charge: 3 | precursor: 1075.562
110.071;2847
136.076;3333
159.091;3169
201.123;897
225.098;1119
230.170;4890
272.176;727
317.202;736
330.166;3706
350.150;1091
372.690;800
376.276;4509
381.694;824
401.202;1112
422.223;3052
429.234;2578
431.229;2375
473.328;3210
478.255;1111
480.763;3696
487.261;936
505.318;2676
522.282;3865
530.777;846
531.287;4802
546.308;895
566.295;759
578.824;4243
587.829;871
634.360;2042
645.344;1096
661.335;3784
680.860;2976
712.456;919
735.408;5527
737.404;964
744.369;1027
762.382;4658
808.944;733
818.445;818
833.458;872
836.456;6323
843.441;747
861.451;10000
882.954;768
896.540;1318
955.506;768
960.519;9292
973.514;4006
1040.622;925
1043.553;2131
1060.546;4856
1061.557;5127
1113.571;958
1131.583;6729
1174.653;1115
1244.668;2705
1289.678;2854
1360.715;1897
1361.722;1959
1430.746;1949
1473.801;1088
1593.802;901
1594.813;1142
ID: [TMT6plex]-STQDTVVTLDALSAYWIASHTTEEK[TMT6plex]
Estimated confidence: 0.99
Lower-ranked matches: -
Modifications: a TMT 6/10/11-plex tag on the N-terminus and a TMT 6/10/11-plex tag on K25
Monoisotopic mass: 3223.6654 Da
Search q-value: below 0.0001
Matched peaks: imm H (110.071), imm Y (136.076), imm W (159.091), internal TV (201.123), internal SH (225.098), intact tag (230.170), b1 (317.202), internal TLD (330.166), internal YW (350.150), y1 (376.276), internal TLDA (401.202), internal VTLD (429.234), y6-18(2+) (478.255), y6(2+) (487.261), y2 (505.318), y7(2+) (530.777), b3 (546.308), y8(2+) (566.295), y3 (634.360), b4 (661.335), y4 (735.408), b5-18 (744.369), b5 (762.382), y5-18 (818.445), a6 (833.458), y5 (836.456), b6-18 (843.441), b6 (861.451), y6-18 (955.506), b7 (960.519), y6 (973.514), b8-18 (1043.553), y7 (1060.546), b8 (1061.557), y8-18 (1113.571), y8 (1131.583), b9 (1174.653), y9 (1244.668), b10 (1289.678), b11 (1360.715), b11 M+1 (1361.722), y10 (1430.746), b12 (1473.801), y11 (1593.802), y11 M+1 (1594.813)

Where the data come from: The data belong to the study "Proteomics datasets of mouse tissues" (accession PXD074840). Sample organism: Mus musculus. Sample conditions: strain: C57BL/6N; sex: male and female mixed in TMT set. Proteins were cut into peptides with trypsin. Fragment spectra were generated by HCD and measured on Orbitrap Exploris 240.